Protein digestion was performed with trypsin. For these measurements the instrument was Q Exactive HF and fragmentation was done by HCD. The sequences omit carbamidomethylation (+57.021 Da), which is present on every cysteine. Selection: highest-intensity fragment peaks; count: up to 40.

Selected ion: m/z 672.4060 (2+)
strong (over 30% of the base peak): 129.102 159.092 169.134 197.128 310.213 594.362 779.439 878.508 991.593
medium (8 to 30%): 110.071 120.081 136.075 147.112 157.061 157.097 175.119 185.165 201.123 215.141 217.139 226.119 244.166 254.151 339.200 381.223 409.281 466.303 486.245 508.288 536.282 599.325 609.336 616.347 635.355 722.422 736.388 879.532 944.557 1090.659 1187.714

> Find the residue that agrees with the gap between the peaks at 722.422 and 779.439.
The residue matching the gap of 57.017 is glycine (G), residue mass 57.021.

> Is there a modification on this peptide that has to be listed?
No, there is none to report.

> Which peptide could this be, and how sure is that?
1) GVPVLVGLLDHPK	0.99

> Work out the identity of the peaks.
{"H immonium": 110.071, "a_2": 129.102, "y_1": 147.112, "b_2": 157.097, "int(VP-CO)": 169.134, "int(VP)": 197.128, "y_2": 244.166, "b_3": 254.151, "int(PVL)": 310.213, "y_3": 381.223, "int(VPVL)": 409.281, "b_5": 466.303, "y_11++": 594.362, "y_5": 609.336, "y_6": 722.422, "y_7": 779.439, "y_8": 878.508, "y_9": 991.593, "y_10": 1090.659, "y_11": 1187.714}

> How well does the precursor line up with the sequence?
Referenced to the computed m/z of 672.4059, the error is +0.1 ppm.

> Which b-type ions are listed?
b2, b3 and b5.